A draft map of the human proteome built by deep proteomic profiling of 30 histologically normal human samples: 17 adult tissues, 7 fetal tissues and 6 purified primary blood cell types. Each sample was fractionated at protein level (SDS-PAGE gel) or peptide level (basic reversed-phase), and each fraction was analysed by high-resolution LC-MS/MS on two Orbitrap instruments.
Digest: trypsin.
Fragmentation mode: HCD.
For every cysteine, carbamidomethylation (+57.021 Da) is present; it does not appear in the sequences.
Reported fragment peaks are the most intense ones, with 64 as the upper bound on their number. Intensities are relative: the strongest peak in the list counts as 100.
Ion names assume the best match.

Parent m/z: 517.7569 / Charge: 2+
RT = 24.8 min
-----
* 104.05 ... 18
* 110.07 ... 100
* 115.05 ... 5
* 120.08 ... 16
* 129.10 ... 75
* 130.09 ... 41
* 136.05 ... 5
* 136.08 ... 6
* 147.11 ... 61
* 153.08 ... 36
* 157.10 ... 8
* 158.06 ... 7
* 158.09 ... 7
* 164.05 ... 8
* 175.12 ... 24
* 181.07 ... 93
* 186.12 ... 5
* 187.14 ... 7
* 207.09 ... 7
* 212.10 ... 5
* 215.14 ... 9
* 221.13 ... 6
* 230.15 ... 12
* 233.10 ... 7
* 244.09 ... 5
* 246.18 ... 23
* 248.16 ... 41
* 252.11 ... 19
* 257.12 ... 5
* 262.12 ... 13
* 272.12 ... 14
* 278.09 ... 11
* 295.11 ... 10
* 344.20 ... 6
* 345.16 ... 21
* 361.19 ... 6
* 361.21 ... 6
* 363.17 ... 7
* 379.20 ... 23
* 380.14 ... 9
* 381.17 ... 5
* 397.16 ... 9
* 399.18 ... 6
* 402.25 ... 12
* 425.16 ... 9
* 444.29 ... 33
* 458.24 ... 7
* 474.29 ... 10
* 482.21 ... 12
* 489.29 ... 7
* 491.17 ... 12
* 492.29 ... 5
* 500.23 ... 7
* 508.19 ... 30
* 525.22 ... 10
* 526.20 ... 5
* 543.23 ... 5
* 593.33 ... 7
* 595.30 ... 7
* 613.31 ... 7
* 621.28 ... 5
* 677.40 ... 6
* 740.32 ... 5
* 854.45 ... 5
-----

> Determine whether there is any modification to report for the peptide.
Yes. Modification list: carbamylation on the N-terminus.

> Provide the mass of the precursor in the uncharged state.
Using (m/z − 1.00728) × 2, the mass is 1033.499 Da.

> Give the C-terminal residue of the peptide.
K, lysine.

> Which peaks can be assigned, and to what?
147.11 = y1 +K; 248.16 = y2 +T; 379.20 = y3 +M; 492.29 = y4 +I; 593.33 = y5 +T; 854.45 = y7 +NF; 181.07 = b1 +(carb)-H; 295.11 = b2 +N; 543.23 = b4 +FT; 129.10 = y1-H2O; 130.09 = y1-NH3; 230.15 = y2-H2O; 361.19 = y3-H2O; 278.09 = b2-NH3; 425.16 = b3-NH3; 525.22 = b4-H2O; 526.20 = b4-NH3; 153.08 = a1; 187.14 = int(TI-CO); 215.14 = int(TI); 233.10 = int(MT); 262.12 = int(NF); 345.16 = int(NFT-H2O); 363.17 = int(NFT); 104.05 = Imm-M; 110.07 = Imm-H; 120.08 = Imm-F

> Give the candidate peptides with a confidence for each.
(carb)-HNFTIMTK (confidence 99%)